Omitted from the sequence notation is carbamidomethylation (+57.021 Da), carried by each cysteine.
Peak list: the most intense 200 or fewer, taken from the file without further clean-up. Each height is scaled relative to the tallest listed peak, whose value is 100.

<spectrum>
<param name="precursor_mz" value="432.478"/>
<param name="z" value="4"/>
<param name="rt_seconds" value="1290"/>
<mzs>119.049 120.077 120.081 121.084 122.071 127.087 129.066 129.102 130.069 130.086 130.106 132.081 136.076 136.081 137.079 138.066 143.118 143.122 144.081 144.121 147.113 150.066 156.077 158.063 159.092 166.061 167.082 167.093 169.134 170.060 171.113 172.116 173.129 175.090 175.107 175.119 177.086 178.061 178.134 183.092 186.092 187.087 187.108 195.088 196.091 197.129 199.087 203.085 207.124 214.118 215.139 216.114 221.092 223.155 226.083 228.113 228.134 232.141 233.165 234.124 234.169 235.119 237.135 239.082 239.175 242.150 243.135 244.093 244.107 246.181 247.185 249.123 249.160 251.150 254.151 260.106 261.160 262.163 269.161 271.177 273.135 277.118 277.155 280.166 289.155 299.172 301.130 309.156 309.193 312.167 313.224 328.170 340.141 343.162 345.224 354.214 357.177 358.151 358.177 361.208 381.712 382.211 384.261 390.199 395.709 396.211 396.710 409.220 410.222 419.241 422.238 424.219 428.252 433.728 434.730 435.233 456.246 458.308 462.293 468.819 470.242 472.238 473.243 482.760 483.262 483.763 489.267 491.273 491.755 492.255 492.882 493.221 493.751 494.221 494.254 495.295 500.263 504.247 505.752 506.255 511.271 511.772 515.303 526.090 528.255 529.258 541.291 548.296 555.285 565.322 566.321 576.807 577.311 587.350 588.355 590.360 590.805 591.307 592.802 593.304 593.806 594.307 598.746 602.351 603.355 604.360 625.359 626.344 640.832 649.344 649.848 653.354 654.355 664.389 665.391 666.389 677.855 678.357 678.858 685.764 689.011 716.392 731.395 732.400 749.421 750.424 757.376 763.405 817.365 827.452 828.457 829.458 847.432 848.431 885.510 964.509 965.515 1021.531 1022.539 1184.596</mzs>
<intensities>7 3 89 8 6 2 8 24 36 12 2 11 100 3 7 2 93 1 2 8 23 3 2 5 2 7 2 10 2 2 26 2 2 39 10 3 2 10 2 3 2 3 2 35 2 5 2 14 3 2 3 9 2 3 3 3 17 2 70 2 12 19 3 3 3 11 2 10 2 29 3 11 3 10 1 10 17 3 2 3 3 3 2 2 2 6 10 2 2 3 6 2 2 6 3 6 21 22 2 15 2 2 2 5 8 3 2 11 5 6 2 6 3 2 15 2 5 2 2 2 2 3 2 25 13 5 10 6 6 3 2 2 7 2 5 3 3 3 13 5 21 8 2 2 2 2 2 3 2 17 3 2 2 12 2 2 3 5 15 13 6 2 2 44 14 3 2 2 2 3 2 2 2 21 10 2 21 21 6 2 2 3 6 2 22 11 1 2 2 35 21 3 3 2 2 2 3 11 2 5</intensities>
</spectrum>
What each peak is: imm Y 136.08, a2 175.09, y7 827.45, y8²⁺ 482.76, YGH internal 358.15, y12²⁺ iso1 678.36, y6 664.39, y12²⁺ 677.86, y9²⁺ 511.27, y7 iso1 828.46, y5 565.32, GLG internal 228.13, y10²⁺ 592.80, b2 203.09, y8²⁺ iso1 483.26, y10²⁺ iso1 593.30, y4 409.22, y9 1021.53, AGL internal 242.15, y2 175.11, y6 iso1 665.39, b3 260.11, y9²⁺ iso1 511.77, imm Y iso1 137.08, AGLG internal 299.17, YVR internal 419.24, y12²⁺ iso2 678.86, y10²⁺ iso2 593.81, y4 iso1 410.22, y8²⁺ iso2 483.76, y10 1184.60, y7 iso2 829.46, y11²⁺ 649.34, y3 312.17, y5 iso1 566.32, y5-NH3 548.30, y8 iso1 965.52, y9 iso1 1022.54, y8 964.51, y10²⁺ iso3 594.31, y11-NH3²⁺ 640.83, y6 iso2 666.39, y11²⁺ iso1 649.85
Best candidate: MAGLGLYGHYVRPHVG (prob. 99%)
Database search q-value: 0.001

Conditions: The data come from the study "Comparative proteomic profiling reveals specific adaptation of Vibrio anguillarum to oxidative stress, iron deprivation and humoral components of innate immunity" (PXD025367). Cultures in LB with 2% salt (LBs20) at 25°C harvested at several OD600 values or grown in M9va with salmon serum; pellet and secretome separated, bead homogenization, TCA precipitation, trypsin digestion, nanoLC-MS/MS on Ultimate 3000 with Q Exactive. Sample details: organism: Vibrio anguillarum. Digestion protease: trypsin. The instrument in this experiment was Q Exactive; ions were fragmented by HCD.